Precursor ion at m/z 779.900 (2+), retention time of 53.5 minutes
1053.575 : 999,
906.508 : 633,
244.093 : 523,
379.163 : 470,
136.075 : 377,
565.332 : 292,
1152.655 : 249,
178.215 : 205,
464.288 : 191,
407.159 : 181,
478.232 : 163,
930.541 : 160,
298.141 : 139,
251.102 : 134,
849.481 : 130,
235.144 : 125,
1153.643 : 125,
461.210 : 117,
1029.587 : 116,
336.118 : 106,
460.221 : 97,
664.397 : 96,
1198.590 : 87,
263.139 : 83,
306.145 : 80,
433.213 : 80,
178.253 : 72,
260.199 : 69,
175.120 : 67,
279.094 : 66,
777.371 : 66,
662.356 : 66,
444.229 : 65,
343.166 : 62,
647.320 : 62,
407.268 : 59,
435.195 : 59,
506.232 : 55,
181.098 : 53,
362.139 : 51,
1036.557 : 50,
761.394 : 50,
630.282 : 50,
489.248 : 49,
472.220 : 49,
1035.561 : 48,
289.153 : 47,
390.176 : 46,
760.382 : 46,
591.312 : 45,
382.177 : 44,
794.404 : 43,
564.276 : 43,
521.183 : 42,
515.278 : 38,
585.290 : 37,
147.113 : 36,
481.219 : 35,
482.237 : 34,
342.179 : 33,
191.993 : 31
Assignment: AGDYVFGANVTGFLK
Reliability: high
Modifications: none
Chemical formula: C73H107N17O21
Theoretical neutral mass: 1557.7827 Da
Observed mass: 1557.785 Da
Residues whose order the peaks leave open: A1-D3, A8-N9
Fragment assignments:
1053.575 : 999 [y10],
906.508 : 633 [y9],
244.093 : 523 [b3],
379.163 : 470 [a4],
136.075 : 377 [Imm-Y],
565.332 : 292 [y5],
1152.655 : 249 [y11],
178.215 : 205 [?],
464.288 : 191 [y4],
407.159 : 181 [b4],
478.232 : 163 [a5],
930.541 : 160 [?],
298.141 : 139 [?],
251.102 : 134 [?],
849.481 : 130 [y8],
235.144 : 125 [internal YV-28],
1153.643 : 125 [?],
461.210 : 117 [?],
1029.587 : 116 [?],
336.118 : 106 [internal GDY],
460.221 : 97 [?],
664.397 : 96 [y6],
1198.590 : 87 [?],
263.139 : 83 [internal YV],
306.145 : 80 [internal TGF],
433.213 : 80 [?],
178.253 : 72 [?],
260.199 : 69 [y2],
175.120 : 67 [?],
279.094 : 66 [?],
777.371 : 66 [?],
662.356 : 66 [?],
444.229 : 65 [?],
343.166 : 62 [?],
647.320 : 62 [?],
407.268 : 59 [y3],
435.195 : 59 [?],
506.232 : 55 [b5],
181.098 : 53 [?],
362.139 : 51 [?],
1036.557 : 50 [y10-17],
761.394 : 50 [?],
630.282 : 50 [?],
489.248 : 49 [?],
472.220 : 49 [?],
1035.561 : 48 [y10-18],
289.153 : 47 [?],
390.176 : 46 [internal FGAN],
760.382 : 46 [?],
591.312 : 45 [?],
382.177 : 44 [?],
794.404 : 43 [?],
564.276 : 43 [?],
521.183 : 42 [?],
515.278 : 38 [?],
585.290 : 37 [?],
147.113 : 36 [y1],
481.219 : 35 [?],
482.237 : 34 [?],
342.179 : 33 [internal GANV],
191.993 : 31 [?]

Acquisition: The sample under study is from Pyropia haitanensis. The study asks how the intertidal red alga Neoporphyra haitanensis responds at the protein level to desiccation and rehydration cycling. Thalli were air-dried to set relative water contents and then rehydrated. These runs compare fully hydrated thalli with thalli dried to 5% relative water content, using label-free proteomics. Conditions of this sample: material: thalli; treatment: desiccation to 5% relative water content. Proteins were proteolysed with trypsin. Fragmentation by HCD; spectra measured on Orbitrap Fusion Lumos.